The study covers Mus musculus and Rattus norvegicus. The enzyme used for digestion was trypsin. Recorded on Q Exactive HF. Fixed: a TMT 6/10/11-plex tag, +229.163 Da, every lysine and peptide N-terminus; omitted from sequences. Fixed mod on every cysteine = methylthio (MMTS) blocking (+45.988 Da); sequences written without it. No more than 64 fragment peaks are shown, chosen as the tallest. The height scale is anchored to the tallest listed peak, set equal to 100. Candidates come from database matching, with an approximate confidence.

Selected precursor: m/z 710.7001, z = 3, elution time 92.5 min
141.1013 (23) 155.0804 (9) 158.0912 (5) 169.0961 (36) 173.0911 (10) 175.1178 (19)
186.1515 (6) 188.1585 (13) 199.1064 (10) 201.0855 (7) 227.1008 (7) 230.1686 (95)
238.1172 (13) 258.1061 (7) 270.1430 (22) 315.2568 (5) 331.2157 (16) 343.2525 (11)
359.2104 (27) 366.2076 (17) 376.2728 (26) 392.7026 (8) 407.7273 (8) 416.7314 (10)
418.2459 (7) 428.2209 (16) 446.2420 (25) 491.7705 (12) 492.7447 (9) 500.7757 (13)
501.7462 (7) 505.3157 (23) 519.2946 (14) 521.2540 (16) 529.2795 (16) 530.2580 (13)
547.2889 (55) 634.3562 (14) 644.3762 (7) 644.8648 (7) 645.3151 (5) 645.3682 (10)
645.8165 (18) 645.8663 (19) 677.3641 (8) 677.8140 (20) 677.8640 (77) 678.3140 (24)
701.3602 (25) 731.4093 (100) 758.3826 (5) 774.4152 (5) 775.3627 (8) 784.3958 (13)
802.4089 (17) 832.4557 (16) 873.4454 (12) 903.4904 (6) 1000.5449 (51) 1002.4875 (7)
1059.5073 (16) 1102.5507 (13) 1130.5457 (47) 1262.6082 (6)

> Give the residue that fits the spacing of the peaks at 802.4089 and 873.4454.
The peaks are 71.0365 apart, matching alanine (A) with residue mass 71.0371.

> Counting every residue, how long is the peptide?
Residues: 17.

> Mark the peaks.
y1 376.2728, y2 505.3157, y3 634.3562, y4 731.4093, y4²⁺ 366.2076, y5 832.4557, y5²⁺ 416.7314, y6 903.4904, y7 1000.5449, y7²⁺ 500.7757, b1 359.2104, b2 446.2420, b3 547.2889, b5 701.3602, b6 802.4089, b7 873.4454, b8 1002.4875, b9 1059.5073, b10 1130.5457, y5-H2O²⁺ 407.7273, y7-H2O²⁺ 491.7705, b3-H2O 529.2795, b6-H2O 784.3958, a1 331.2157, a2 418.2459, a3 519.2946, a6 774.4152, a10 1102.5507, internal AP-CO 141.1013, internal PG 155.0804, internal AP 169.0961, internal TA 173.0911, internal TP 199.1064, internal AE 201.0855, internal PE 227.1008, internal AEG 258.1061, internal PAT 270.1430, intact tag 230.1686

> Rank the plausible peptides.
ESTPGTAEGAPATPEEK - 0.99

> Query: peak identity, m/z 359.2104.
That's b1 at m/z 359.2104, in other words the first residue (E), charge 1+.

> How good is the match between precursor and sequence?
Using the theoretical m/z of 710.7037, one obtains an error of -5.1 ppm.